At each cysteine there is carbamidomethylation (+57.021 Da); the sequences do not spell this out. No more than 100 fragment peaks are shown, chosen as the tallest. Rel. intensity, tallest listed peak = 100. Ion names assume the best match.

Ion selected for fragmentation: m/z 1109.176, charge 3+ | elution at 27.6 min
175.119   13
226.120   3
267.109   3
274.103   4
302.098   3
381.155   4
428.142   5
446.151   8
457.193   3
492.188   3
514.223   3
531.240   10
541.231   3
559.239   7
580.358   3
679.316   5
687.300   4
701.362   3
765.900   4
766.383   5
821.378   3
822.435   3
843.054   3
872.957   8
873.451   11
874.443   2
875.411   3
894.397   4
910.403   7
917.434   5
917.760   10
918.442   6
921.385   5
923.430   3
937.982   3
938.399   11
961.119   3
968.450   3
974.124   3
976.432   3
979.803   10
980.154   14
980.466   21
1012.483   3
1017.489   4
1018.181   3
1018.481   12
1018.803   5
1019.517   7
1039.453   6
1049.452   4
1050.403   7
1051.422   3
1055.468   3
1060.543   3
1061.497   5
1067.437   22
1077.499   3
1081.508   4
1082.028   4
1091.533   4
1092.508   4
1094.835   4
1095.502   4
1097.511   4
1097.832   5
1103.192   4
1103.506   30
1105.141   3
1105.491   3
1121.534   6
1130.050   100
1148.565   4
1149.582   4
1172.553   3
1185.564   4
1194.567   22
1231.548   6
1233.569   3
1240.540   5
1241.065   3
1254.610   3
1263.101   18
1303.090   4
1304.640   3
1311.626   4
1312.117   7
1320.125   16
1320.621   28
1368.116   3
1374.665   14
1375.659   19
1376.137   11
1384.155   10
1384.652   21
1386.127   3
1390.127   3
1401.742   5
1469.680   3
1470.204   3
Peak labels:
mz,ion
175.119,y_1 +R
1019.517,y_9
1148.565,y_10 +E
1374.665,y_12 +PE
765.900,y_13++ +R
822.435,y_14++ +I
872.957,y_15++ +T
1017.489,y_17++ +CE
1081.508,y_18++ +Q
1130.050,y_19++ +P
1194.567,y_20++ +E
1263.101,y_21++ +H
1320.125,y_22++ +N
1384.155,y_23++ +Q
274.103,b_3 +SGE
446.151,b_5 +DG
559.239,b_6 +I
687.300,b_7 +Q
938.399,b_9 +NH
1067.437,b_10 +E
976.432,b_17++
1390.127,b_24++
679.316,y_12-NH3++
1121.534,y_19-NH3++
1185.564,y_20-H2O++
1311.626,y_22-NH3++
1375.659,y_23-NH3++
428.142,b_5-H2O
541.231,b_6-H2O
921.385,b_9-NH3
1050.403,b_10-NH3
1231.548,b_22-NH3++
531.240,a_6
910.403,a_9
1103.192,p-H2O+++
1103.506,p-NH3+++
226.120,PQ internal
267.109,HE internal
302.098,GED internal
381.155,NHE internal
457.193,PEET internal
1312.117,y_22-NH3++ isotope
1320.621,y_22++ isotope
1384.652,y_23++ isotope
Potential peptides:
- SGEDGIQNHEPQCETIRPEETAWNTGTLR | 99%
Elemental formula: C137H213N43O52S | Theoretical neutral mass: 3324.5065 Da | Bond coverage: 17 of 28 | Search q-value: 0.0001 | From protein: Protein PHTF2 (PHTF2, Q8N3S3) | Protein positions: 288-316 | Taxon: Homo sapiens | Observed mass: 3324.506 Da | Order not fixed by the main ion series: S1-E3, D4-G5, C13-E14, P18-E19, T21-N24, T25-L28

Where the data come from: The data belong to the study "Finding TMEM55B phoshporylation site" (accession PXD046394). This one is from Homo sapiens. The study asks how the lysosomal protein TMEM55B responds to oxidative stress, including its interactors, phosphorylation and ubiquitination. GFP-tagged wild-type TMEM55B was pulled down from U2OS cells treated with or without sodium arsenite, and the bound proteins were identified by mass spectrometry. Proteins were cut into peptides with trypsin. The peptide ions were fragmented by HCD; the mass spectrometer was Orbitrap Fusion Lumos.